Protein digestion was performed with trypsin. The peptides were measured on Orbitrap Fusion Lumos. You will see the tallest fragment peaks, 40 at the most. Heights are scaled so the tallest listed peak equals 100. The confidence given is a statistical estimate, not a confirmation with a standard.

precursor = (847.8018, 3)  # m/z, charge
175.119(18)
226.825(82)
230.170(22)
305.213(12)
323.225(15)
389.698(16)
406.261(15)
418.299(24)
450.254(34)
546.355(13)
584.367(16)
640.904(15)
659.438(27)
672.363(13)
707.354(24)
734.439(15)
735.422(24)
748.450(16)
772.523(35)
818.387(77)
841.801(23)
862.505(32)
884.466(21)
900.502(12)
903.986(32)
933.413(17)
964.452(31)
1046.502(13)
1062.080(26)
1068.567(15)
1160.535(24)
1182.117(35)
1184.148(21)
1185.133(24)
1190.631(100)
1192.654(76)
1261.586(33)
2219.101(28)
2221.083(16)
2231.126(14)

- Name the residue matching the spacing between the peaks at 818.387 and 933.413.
  A residue mass of 115.027, that of aspartate (D), matches the observed gap of 115.026.

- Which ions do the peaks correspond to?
  175.119,y1
818.387,y6
933.413,y7
1046.502,y8
1160.535,y9
1261.586,y10
903.986,y12 2+
1068.567,y15 2+
406.261,b1
735.422,b4
584.367,b5 2+
640.904,b6 2+
748.450,b8 2+
862.505,b10 2+
1184.148,b15 2+
841.801,precursor-H2O 3+
305.213,cleaved tag

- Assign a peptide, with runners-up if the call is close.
    [+304.2071]-TLTDK[+304.2071]LTNIDNTWNQR: 0.99

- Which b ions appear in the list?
  b1, b4, b5, b6, b8, b10 and b15.

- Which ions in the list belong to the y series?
  y1, y6, y7, y8, y9, y10, y12 and y15.